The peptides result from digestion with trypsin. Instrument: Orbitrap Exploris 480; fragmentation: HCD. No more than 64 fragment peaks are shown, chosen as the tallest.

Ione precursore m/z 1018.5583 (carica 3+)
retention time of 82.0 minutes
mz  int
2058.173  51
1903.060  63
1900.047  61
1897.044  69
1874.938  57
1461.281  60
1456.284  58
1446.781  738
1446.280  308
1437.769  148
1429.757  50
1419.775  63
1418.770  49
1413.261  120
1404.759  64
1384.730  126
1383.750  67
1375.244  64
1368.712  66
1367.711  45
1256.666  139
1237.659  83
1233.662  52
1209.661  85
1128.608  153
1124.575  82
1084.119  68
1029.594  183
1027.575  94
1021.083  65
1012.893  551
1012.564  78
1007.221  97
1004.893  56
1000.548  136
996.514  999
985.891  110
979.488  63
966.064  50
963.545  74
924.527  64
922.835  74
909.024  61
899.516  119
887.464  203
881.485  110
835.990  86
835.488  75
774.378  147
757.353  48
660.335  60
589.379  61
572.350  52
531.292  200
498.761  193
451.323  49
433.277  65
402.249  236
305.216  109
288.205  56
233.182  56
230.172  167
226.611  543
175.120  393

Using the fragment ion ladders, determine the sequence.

The precursor ion (m/z 1018.5583, charge 3+) has a neutral mass of 3052.653 Da.

y series, C-terminal end first, starting from the mass of water plus a proton (19.018):
y1 175.120: +156.102 = R
y2 288.205: +113.085 = L/I
y3 402.249: +114.044 = N
y4 531.292: +129.043 = E
y5 660.335: +129.043 = E
y6 774.378: +114.043 = N
y7 887.464: +113.086 = L/I
y8 1000.548: +113.084 = L/I
y9 1128.608: +128.060 = Q
y10 1256.666: +128.058 = Q
y11 1384.730: +128.064 = Q
y 2058.173: +673.443 = an unassigned stretch
MH+ - last y ion: 995.49 = an unassigned stretch

b series, N-terminal residue first, counted from a proton (1.007):
b1 433.277: +432.270 = Q with the terminal +304.21
b2 589.379: +156.102 = R
b4 881.485: +292.106 = tentatively E + Y, order unknown
b5 996.514: +115.029 = D
b6 1124.575: +128.061 = Q
b7 1237.659: +113.084 = L/I

From b 1237.659, y 1384.730 and the neutral mass: 432.28 = K(+304.21)

Reading, N- to C-terminus: [TMTpro]-QR<gap 292.106>DQLK[TMTpro]QQQLLNEENLR (unresolved stretches are given as masses). L is written for L/I.

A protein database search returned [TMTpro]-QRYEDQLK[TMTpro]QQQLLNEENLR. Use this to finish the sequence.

The gap of 292.106 is YE, calculated 292.106.
The whole peptide comes to 3052.655 Da, against 3052.653 measured.

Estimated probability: 90%
Assignments: y1 175.120 | y2 288.205 | intact tag 305.216 | y3 402.249 | b1 433.277 | b5^2+ 498.761 | y4 531.292 | b2-NH3 572.350 | b2 589.379 | y5 660.335 | y6-NH3 757.353 | y6 774.378 | b8^2+ 835.488 | b8^2+ 13C 835.990 | b4 881.485 | y7 887.464 | b9^2+ 899.516 | y12^2+ 909.024 | b10^2+ 963.545 | b5-NH3 979.488 | b5 996.514 | y8 1000.548 | p-H2O^3+ 1012.564 | p-NH3^3+ 1012.893 | y14-NH3^2+ 1021.083 | b11^2+ 1027.575 | y14^2+ 1029.594 | b12^2+ 1084.119 | b6 1124.575 | y9 1128.608 | a7 1209.661 | b7 1237.659 | y10 1256.666 | y11-NH3 1367.711 | y11-NH3 13C 1368.712 | b17-NH3^2+ 1375.244 | b17^2+ 1383.750 | y11 1384.730 | y14 2058.173